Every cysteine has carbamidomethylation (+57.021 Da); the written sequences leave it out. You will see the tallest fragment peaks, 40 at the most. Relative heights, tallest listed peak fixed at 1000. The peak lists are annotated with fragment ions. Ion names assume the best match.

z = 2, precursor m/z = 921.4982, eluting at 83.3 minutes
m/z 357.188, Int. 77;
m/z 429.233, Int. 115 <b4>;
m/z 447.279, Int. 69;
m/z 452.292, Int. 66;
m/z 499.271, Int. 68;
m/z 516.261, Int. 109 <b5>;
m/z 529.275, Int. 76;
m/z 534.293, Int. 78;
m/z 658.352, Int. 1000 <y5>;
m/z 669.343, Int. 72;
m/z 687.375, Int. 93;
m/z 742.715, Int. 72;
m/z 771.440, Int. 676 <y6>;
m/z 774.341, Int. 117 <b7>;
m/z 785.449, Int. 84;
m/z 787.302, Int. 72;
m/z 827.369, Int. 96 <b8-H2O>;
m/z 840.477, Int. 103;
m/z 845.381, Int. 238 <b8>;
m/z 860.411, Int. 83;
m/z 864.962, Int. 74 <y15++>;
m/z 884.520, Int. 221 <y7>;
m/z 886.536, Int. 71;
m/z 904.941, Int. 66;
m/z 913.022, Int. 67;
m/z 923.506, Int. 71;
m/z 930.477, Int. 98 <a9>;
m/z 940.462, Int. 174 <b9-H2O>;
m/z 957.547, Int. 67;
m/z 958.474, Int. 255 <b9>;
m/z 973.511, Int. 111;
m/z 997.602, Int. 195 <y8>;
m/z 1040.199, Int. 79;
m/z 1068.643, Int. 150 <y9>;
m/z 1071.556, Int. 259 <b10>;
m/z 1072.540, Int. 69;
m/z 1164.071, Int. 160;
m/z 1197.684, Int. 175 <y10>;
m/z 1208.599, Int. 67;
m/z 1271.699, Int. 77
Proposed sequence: LVDTSEEALLLPDWLK 0.99
Formula: C85H136N18O27; Calculated mass: 1840.9822 Da; Cleavages seen: 9 of 15; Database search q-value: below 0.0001; Protein: Integrator complex subunit 1 (INTS1, Q8N201); Location: 1205-1220

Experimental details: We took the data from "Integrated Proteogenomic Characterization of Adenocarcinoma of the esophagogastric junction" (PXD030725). The analysed material came from Homo sapiens. Experimental condition: material: esophagogastric junction tissue. The digestion used trypsin. The instrument was autoflex.